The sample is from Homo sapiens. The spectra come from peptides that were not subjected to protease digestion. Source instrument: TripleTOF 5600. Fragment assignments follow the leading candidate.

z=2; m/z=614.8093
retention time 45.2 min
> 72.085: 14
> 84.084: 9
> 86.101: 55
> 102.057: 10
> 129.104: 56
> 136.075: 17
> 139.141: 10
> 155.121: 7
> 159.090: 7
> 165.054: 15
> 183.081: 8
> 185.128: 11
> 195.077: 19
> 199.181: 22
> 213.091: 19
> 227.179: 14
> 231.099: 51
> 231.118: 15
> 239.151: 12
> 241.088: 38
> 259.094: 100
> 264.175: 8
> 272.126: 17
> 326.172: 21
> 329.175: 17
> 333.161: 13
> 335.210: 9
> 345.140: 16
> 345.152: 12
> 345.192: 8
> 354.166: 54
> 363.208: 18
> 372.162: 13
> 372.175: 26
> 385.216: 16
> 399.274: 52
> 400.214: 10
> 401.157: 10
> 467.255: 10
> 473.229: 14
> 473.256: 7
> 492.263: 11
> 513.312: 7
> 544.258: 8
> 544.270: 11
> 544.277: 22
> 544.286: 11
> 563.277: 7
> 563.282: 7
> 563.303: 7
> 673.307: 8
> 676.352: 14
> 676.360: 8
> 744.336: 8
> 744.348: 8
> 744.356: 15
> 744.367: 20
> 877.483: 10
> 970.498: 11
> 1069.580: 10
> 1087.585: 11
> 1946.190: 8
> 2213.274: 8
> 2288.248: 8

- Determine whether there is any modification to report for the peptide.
  The answer is no.

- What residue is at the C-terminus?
  The residue is tyrosine (Y).

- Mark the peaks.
  136.075 imm(Y)
231.099 a2
259.094 b2
272.126 int(AEA)
345.140 y2
354.166 b3-18
372.175 b3
467.255 b4-18
544.277 y4
673.307 y5
744.356 y6

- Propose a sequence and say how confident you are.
  EELLAEAKYY
Match probability: 0.99
Other possibilities: none close

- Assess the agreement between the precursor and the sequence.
  The m/z calculates to 614.8084, so the error is +1.4 ppm.

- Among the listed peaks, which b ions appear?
  b2 and b3.